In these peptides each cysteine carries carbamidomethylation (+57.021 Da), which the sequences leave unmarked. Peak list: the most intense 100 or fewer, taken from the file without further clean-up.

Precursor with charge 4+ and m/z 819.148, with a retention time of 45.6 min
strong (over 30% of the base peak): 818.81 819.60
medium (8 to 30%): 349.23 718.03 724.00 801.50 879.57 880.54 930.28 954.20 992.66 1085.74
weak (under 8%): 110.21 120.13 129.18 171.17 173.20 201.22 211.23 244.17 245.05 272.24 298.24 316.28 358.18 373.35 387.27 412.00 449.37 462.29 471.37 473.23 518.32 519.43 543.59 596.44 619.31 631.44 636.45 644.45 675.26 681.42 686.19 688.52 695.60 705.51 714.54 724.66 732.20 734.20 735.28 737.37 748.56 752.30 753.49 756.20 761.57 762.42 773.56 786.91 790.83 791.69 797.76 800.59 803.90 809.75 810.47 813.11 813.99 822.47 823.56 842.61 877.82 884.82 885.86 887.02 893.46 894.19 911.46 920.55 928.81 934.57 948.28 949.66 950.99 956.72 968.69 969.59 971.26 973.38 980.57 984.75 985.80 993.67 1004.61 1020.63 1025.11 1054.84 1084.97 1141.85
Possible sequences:
- ISDVAGPHGDHSCSLQHLEQIIGSVSNYPR - secure, 99%
Modifications: only the fixed ones; Elemental formula: C139H217N43O47S; Calculated mass: 3272.5633 Da; Backbone bonds with an ion: 14 of 29; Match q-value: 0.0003; Neutral mass: 3272.563 Da; Residues whose order the peaks leave open: I1-S2, G6-D10, H11-C13, S14-L18, E19-Q20, S26-Y28, P29-R30
Annotation: 879.57 y8, 724.00 b20(3+), 992.66 y9, 954.20 y26(3+), 930.28 y25(3+), 880.54 y8 isotope, 636.45 y5, 735.28 y6, 993.67 y9 isotope, 110.21 immonium H, 316.28 b3, 201.22 b2, 822.47 y7, 949.66 b10, 956.72 b18(2+), 1141.85 b21(2+), 272.24 y2, 971.26 y17(2+), 173.20 a2, 298.24 b3-18

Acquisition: Setup: Orbitrap Fusion ETD, HCD. Fragment masses are of low resolution, good to about 0.5 m/z. Material: synthetic peptides.